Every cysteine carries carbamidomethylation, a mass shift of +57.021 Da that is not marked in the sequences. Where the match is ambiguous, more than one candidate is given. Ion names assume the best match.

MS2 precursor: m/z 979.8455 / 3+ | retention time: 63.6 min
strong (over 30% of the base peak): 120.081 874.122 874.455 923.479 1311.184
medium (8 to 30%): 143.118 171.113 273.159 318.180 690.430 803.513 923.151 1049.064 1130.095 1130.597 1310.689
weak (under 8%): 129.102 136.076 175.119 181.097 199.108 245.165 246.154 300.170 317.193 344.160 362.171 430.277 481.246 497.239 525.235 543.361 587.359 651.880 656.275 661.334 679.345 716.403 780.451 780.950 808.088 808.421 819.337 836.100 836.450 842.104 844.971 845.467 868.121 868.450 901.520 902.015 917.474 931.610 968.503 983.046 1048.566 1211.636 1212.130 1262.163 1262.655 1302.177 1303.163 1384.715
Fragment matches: 175.119 -> y1 +R, 246.154 -> y2 +A, 317.193 -> y3 +A, 430.277 -> y4 +L, 543.361 -> y5 +L, 690.430 -> y6 +F, 803.513 -> y7 +I, 931.610 -> y8 +K, 587.359 -> y10++ +NQ, 651.880 -> y11++ +E, 716.403 -> y12++ +E, 780.451 -> y13++ +K, 844.971 -> y14++ +E, 901.520 -> y15++ +L, 983.046 -> y16++ +Y, 1048.566 -> y17++ +M, 1130.095 -> y18++ +Y, 1211.636 -> y19++ +Y, 1310.689 -> y21++ +PT, 874.122 -> y21+++, 171.113 -> b2 +GL, 318.180 -> b3 +F, 679.345 -> b6 +PTY, 1311.184 -> b21++, 836.450 -> y14-NH3++, 300.170 -> b3-H2O, 661.334 -> b6-H2O, 1302.177 -> b21-H2O++, 143.118 -> a2, 181.097 -> PT-H2O internal, 199.108 -> PT internal, 344.160 -> PTY-H2O internal, 362.171 -> PTY internal, 525.235 -> PTYY internal, 656.275 -> PTYYM internal, 819.337 -> PTYYMY internal, 120.081 -> imm F, 136.076 -> imm Y, 780.950 -> y13++ 13C, 845.467 -> y14++ 13C, 874.455 -> y21+++ 13C, 902.015 -> y15++ 13C, 1049.064 -> y17++ 13C, 1130.597 -> y18++ 13C, 1212.130 -> y19++ 13C
Sequence: GLFPTYYMYLEKEENQKIFLLAAR
Posterior probability: 0.99
Calculated monoisotopic mass: 2936.5146 Da
Precursor mass error: +0.0 ppm
Cleavages seen: 20 of 23
Protein: Tubby-related protein 3 (TULP3, O75386)
Residues: 216-239
Organism: Homo sapiens
Neutral mass: 2936.515 Da

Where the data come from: In terms of species, the sample is from Homo sapiens. Proteins were digested with trypsin. The fragmentation method was HCD.